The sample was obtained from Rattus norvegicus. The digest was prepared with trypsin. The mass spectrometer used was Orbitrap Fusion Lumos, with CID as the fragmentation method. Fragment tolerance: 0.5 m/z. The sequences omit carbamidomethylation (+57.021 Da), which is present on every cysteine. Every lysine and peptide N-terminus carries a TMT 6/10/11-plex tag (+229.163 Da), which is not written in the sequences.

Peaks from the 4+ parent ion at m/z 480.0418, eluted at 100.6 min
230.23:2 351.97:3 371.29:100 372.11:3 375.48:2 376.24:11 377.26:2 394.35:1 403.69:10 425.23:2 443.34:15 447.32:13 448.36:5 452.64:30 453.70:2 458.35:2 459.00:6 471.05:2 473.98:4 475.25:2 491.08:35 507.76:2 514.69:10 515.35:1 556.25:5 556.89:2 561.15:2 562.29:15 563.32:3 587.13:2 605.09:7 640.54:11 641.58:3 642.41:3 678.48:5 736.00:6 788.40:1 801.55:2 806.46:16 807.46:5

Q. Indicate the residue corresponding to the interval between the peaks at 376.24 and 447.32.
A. Observed 71.08, residue mass 71.04, matched to alanine (A).

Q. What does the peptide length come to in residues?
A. The peptide has 11 residues.

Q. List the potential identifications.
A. KRPVGDPFDAK, 0.99

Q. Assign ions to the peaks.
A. 371.29 b6+++; 376.24 y1; 377.26 y1 13C; 403.69 y5++ or b7+++; 447.32 y2; 448.36 y2 13C; 491.08 b9+++; 514.69 b10+++; 556.25 b6++; 562.29 y3; 563.32 y3 13C; 605.09 b7++; 678.48 b8++; 736.00 b9++; 806.46 y5; 807.46 y5 13C

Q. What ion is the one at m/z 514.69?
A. That peak, m/z 514.69, is b10+++: the first 10 residues (KRPVGDPFDA), charge 3+.

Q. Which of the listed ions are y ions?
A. y1, y2, y3 and y5.

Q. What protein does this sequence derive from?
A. Retinaldehyde dehydrogenase 3 (Aldh1a3, Q8K4D8), residues 340 to 350.